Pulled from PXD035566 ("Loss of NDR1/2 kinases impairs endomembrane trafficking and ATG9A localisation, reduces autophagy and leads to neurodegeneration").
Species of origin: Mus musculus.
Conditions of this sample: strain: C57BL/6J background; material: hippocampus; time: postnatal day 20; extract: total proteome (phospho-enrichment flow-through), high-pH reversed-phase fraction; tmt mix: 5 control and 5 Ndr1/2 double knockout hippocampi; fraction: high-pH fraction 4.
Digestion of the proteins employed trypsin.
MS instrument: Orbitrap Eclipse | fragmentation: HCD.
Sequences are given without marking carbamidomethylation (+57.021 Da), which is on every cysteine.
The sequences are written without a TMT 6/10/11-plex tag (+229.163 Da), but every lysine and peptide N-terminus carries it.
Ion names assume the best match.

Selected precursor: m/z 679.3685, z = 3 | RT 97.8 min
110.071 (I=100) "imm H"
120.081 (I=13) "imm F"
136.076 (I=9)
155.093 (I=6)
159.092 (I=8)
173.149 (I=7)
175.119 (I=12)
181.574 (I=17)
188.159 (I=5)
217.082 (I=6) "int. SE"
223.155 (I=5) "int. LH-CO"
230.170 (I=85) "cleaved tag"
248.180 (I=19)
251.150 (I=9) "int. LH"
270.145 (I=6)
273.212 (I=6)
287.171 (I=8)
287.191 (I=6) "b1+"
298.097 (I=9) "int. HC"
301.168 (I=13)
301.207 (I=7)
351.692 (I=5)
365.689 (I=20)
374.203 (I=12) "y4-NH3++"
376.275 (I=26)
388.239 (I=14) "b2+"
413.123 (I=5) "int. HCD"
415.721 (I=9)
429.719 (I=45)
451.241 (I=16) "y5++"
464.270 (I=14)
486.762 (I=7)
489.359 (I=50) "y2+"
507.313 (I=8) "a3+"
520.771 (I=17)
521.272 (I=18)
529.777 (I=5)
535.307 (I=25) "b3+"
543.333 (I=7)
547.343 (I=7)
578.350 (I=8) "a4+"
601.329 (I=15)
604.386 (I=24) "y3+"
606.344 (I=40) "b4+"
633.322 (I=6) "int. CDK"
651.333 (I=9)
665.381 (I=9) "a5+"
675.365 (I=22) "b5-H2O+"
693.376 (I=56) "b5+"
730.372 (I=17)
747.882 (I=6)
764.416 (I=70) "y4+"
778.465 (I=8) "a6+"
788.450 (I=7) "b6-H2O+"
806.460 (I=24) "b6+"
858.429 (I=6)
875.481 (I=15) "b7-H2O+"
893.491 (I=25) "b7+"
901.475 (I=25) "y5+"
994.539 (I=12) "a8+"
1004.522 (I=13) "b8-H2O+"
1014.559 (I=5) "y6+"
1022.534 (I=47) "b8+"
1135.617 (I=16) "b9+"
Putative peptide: GTFASLSELHCDKL
P(correct): 99%
Mods: only the fixed ones | Molecular formula: C84[13C]8H148N20[15N]2O27S | Calculated monoisotopic mass: 2035.0814 Da | Share of listed intensity explained: 69% | Bond coverage: 12 of 13